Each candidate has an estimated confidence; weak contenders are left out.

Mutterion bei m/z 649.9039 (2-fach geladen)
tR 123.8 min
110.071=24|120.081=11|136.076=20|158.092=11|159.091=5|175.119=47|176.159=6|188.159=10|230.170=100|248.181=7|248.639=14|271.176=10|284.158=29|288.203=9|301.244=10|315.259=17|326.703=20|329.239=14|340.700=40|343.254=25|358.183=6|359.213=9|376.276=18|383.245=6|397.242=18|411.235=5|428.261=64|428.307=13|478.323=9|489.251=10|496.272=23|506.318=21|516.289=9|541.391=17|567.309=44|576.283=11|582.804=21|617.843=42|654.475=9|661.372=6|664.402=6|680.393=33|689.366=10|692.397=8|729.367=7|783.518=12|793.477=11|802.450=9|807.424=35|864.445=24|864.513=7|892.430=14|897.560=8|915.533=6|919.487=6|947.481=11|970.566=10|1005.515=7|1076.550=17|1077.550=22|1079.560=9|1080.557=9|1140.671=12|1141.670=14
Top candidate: (+229.16)-VVLLENLNR
Estimated confidence: 85%
Alternatives: anything else 15%
Modified residues: a TMT 6/10/11-plex tag on the N-terminus; Calculated mass: 1297.7921 Da; Explained intensity: 24%; Neutral mass: 1297.793 Da; Residues the ladder does not order: L7-N8
Matched peaks: 175.119 = y1, 516.289 = y4, 970.566 = y8, 329.239 = b1, 428.307 = b2, 541.391 = b3, 654.475 = b4, 783.518 = b5, 897.560 = b6, 158.092 = y1-NH3, 301.244 = a1, 230.170 = cleaved tag
Another precursor seems to contribute: (+229.16)-SGDSLLLLHHGDFSAEEVFHR, charge 4, m/z 649.58; its peaks: 489.251 = b3, 576.283 = b4, 689.366 = b5, 802.450 = b6, 915.533 = b7

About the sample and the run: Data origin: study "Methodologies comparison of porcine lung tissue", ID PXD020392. The origin of the sample is Sus scrofa domesticus. The sample: material: lung tissue; tmt mix: control and hydrogen sulfide inhalation lung samples; fraction: fraction 4. Enzymatic digestion was performed using trypsin. Fragmentation by HCD; spectra measured on Orbitrap Fusion Lumos.